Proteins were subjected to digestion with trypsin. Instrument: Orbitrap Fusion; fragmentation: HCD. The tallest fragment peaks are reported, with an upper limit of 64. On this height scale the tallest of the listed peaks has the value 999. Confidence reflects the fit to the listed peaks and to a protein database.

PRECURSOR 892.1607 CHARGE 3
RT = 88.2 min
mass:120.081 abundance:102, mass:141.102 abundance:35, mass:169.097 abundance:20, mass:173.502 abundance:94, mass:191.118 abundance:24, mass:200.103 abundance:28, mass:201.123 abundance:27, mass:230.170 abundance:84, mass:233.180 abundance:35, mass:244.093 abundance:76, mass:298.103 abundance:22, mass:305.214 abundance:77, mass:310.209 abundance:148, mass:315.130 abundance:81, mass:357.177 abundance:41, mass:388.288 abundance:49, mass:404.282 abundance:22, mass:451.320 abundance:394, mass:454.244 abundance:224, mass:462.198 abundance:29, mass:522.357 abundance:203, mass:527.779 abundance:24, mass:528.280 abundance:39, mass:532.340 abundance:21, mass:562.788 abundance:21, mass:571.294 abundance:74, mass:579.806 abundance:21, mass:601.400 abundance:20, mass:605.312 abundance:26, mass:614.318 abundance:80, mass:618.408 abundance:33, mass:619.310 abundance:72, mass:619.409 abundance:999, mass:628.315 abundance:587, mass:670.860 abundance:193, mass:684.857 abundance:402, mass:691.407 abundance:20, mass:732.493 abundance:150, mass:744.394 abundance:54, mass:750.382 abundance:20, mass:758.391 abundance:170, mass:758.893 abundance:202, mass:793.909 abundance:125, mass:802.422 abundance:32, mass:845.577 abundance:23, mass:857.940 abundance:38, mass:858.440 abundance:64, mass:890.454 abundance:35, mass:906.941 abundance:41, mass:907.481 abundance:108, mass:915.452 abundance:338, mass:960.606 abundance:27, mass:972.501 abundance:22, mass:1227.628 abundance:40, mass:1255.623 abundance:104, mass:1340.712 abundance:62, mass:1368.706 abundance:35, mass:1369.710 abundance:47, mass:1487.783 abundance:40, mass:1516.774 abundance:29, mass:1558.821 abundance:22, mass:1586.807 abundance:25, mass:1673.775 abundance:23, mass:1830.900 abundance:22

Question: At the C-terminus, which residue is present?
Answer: Lysine, symbol K.

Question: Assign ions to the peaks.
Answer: y1 +K(tmtpro) 451.320, y2 +A 522.357, y3 +P 619.409, y3 2+ 310.209, y4 +L 732.493, y5 +L 845.577, y6 +D 960.606, b3 +(tmtpro)-RTE 691.407, b5 +TD 907.481, b5 2+ 454.244, b6 2+ +F 527.779, b7 2+ +S 571.294, b8 +N 1255.623, b8 2+ 628.315, b9 +L 1368.706, b9 2+ 684.857, b10 2+ +F 758.391, b11 +A 1586.807, b11 2+ 793.909, b12 2+ +Q 857.940, b13 2+ +D 915.452, y3-H2O 601.400, b5-NH3 890.454, b8-H2O 2+ 619.310, b13-NH3 2+ 906.941, a8 1227.628, a9 1340.712, a11 1558.821, int PA-CO 141.102, int PA 169.097, int AQ 200.103, int QD 244.093, int AQD 315.130, int QDL 357.177, int FAQD 462.198, F immonium 120.081, intact tag 305.214, b10 2+ M+1 758.893, b12 2+ M+1 858.440, b9 M+1 1369.710

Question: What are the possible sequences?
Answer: (tmtpro)-RTETDFSNLFAQDLLPAK(tmtpro) [very high]

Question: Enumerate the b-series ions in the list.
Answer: b3, b5, b6, b7, b8, b9, b10, b11, b12 and b13.